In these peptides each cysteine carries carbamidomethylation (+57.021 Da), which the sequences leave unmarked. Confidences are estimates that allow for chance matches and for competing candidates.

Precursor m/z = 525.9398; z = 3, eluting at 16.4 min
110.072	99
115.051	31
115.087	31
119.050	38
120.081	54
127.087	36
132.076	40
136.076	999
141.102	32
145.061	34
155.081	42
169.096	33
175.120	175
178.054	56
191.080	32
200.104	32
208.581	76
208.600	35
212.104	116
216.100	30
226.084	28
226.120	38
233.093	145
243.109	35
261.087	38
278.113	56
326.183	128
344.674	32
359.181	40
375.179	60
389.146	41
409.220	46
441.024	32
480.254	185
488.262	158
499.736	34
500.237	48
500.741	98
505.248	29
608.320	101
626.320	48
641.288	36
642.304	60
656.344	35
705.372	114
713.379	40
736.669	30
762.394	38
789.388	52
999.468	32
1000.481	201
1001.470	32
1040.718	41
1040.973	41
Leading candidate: RW[Dioxidation]LPAGTGPQAFSR
Assignment confidence: high
Next best: n/a
Formula: C70H106N22O20
Monoisotopic mass: 1574.7954 Da
Error: +1.4 ppm
Explained intensity: 26%
Backbone bonds with an ion: 10 of 13
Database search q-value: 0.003
Order not fixed by the main ion series: R1-W2, P4-A5, F12-S13
Annotated peaks:
ion	m/z
y4+	480.25
y1+	175.12
b3+	488.26
y6+	705.37
y5+	608.32
b2+	375.18
imm(F)	120.08
y3+	409.22
b6+	713.38
int PAG	226.12
y7+	762.39
b5+	656.34
y6-NH3++	344.67
int GTG	216.10

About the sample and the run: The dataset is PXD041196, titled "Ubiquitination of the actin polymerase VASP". Organism of origin: Homo sapiens. Digestion: trypsin. Instrument: Q Exactive HF; fragmentation: HCD.